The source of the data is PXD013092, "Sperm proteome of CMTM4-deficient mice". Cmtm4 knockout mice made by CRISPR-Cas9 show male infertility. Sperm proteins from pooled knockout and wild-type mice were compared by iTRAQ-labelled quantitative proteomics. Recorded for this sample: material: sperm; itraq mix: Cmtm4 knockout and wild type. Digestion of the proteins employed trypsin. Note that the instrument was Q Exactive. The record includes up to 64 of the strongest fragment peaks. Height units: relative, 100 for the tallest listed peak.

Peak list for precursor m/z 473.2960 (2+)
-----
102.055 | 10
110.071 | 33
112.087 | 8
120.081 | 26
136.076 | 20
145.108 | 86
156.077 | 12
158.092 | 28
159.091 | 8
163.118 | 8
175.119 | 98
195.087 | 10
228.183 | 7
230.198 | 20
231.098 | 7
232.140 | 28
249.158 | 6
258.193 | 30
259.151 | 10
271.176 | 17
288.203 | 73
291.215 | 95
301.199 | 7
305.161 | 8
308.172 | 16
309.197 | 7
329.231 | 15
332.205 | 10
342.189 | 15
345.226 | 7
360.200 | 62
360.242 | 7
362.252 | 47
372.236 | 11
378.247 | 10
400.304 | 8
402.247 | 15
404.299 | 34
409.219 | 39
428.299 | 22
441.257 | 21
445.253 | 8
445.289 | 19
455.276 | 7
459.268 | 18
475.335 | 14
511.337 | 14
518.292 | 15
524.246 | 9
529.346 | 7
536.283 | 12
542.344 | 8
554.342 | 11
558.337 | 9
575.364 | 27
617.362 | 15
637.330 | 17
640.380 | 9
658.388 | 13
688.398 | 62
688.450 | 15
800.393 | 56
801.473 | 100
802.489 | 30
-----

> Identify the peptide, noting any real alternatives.
[+144.1021]-LAVTELR - 98%

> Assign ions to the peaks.
y1 175.119
y2 288.203
y4 518.292
y5 617.362
y6 688.398
b1 258.193
b2 329.231
b3 428.299
b4 529.346
b5 658.388
y1-NH3 158.092
y2-NH3 271.176
b4-H2O 511.337
b5-H2O 640.380
a1 230.198
a3 400.304
immonium E 102.055
immonium R-NH3 112.087
tag ion 145.108

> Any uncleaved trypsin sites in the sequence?
Zero missed sites.